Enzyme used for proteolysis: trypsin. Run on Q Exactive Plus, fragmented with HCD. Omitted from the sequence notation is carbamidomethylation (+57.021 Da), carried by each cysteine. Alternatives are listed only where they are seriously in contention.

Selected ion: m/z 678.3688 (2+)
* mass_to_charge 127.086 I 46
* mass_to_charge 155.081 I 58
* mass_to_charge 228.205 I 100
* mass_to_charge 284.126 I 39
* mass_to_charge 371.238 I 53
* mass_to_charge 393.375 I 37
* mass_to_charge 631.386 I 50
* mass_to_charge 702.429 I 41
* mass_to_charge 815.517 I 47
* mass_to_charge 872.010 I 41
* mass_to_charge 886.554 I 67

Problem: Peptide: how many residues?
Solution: Its length is 13 residues.

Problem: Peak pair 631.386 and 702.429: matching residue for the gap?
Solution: A gap of 71.043 fits alanine (A), residue mass 71.037.

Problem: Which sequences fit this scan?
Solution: GPEGEALAFLPVR, 99%

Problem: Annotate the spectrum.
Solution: y8 = 886.55, b2 = 155.08, y3 = 371.24, y5 = 631.39, y7 = 815.52, a2 = 127.09, y6 = 702.43, b3 = 284.13

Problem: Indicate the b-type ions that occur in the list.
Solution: b2 and b3.

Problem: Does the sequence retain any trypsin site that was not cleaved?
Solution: No.